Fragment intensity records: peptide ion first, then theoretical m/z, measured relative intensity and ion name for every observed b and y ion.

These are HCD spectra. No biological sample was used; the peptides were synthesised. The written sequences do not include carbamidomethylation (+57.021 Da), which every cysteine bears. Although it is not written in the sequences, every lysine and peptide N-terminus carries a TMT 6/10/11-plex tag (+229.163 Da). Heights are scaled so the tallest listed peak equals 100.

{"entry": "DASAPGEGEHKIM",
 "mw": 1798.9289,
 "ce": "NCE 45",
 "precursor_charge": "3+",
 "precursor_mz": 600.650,
 "productMz": [150.058, 263.142, 345.197, 379.233, 416.234, 472.265, 503.266, 574.303, 590.775, 613.824, 620.400, 671.356, 728.378, 757.459, 857.420, 914.442, 943.523, 1043.484],
 "RelativeIntensity": [2, 1, 40, 3, 38, 2, 100, 96, 3, 2, 23, 5, 15, 8, 10, 9, 2, 11],
 "assignment": ["y1+", "y2+", "b1+", "y4++", "b2+", "y6++", "b3+", "b4+", "b10++", "y9++", "y3+", "b5+", "b6+", "y4+", "b7+", "b8+", "y6+", "b9+"]}

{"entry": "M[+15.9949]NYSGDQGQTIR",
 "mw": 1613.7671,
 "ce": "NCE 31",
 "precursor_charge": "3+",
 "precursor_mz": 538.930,
 "productMz": [175.119, 288.203, 389.251, 481.239, 517.309, 574.331, 654.312, 702.389, 817.416, 874.438, 913.392, 961.470],
 "RelativeIntensity": [26, 12, 25, 3, 17, 100, 3, 70, 43, 57, 8, 72],
 "assignment": ["y1+", "y2+", "y3+", "y9++", "y4+", "y5+", "b3+", "y6+", "y7+", "y8+", "b6+", "y9+"]}

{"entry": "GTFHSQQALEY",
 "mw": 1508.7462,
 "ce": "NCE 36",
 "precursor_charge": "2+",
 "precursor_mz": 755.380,
 "productMz": [182.081, 287.192, 380.203, 388.239, 444.232, 508.262, 535.308, 543.780, 672.367, 759.399, 887.457, 1015.516, 1086.553, 1199.637],
 "RelativeIntensity": [6, 2, 30, 10, 48, 100, 57, 49, 45, 26, 15, 8, 3, 1],
 "assignment": ["y1+", "b1+", "b5++", "b2+", "b6++", "b7++", "b3+", "b8++", "b4+", "b5+", "b6+", "b7+", "b8+", "b9+"]}

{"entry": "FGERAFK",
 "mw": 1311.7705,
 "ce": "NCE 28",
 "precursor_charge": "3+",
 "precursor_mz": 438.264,
 "productMz": [262.176, 297.694, 360.206, 375.745, 376.276, 377.239, 395.724, 434.260, 440.266, 468.777, 469.258, 523.344, 563.303, 594.381],
 "RelativeIntensity": [28, 5, 96, 80, 100, 19, 17, 22, 3, 25, 19, 73, 53, 60],
 "assignment": ["y2++", "y3++", "b4++", "y4++", "y1+", "b1+", "b5++", "b2+", "y5++", "y6++", "b6++", "y2+", "b3+", "y3+"]}

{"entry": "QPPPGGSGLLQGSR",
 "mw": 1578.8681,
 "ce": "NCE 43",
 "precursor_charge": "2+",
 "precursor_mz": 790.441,
 "productMz": [175.119, 262.151, 319.172, 358.229, 447.231, 455.282, 514.778, 560.315, 563.304, 611.831, 673.399, 730.421, 817.453, 874.474, 907.484, 931.496, 1028.548, 1125.601, 1222.654],
 "RelativeIntensity": [18, 3, 10, 100, 12, 10, 19, 11, 25, 1, 4, 8, 5, 10, 4, 26, 37, 16, 24],
 "assignment": ["y1+", "y2+", "y3+", "b1+", "y4+", "b2+", "y11++", "y5+", "y12++", "y13++", "y6+", "y7+", "y8+", "y9+", "b8+", "y10+", "y11+", "y12+", "y13+"]}

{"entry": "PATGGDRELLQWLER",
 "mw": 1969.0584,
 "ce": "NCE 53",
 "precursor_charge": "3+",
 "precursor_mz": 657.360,
 "productMz": [175.119, 304.162, 327.223, 398.260, 417.246, 442.743, 499.308, 507.264, 556.329, 563.806, 603.325, 613.351, 620.348, 684.378, 728.378, 731.383, 844.468, 957.552, 1086.594],
 "RelativeIntensity": [100, 11, 2, 22, 7, 8, 9, 9, 7, 4, 6, 5, 3, 3, 12, 4, 4, 3, 2],
 "assignment": ["y1+", "y2+", "b1+", "b2+", "y3+", "b7++", "b3+", "b8++", "b4+", "b9++", "y4+", "b5+", "b10++", "b11++", "b6+", "y5+", "y6+", "y7+", "y8+"]}

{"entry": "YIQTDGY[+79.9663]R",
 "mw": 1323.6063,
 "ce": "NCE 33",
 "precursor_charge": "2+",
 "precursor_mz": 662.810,
 "productMz": [175.119, 393.234, 418.149, 475.170, 506.318, 590.197, 634.376, 691.245, 735.424, 819.303, 850.451, 907.472, 932.387, 1150.502],
 "RelativeIntensity": [32, 36, 2, 100, 22, 5, 16, 8, 6, 2, 42, 5, 10, 6],
 "assignment": ["y1+", "b1+", "y2+", "y3+", "b2+", "y4+", "b3+", "y5+", "b4+", "y6+", "b5+", "b6+", "y7+", "b7+"]}

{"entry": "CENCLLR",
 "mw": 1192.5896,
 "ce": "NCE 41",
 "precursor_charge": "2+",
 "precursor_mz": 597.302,
 "productMz": [175.119, 288.203, 390.201, 401.287, 519.243, 561.318, 633.286, 675.361, 793.317, 804.403, 906.401],
 "RelativeIntensity": [100, 9, 16, 5, 13, 6, 32, 17, 46, 10, 17],
 "assignment": ["y1+", "y2+", "b1+", "y3+", "b2+", "y4+", "b3+", "y5+", "b4+", "y6+", "b5+"]}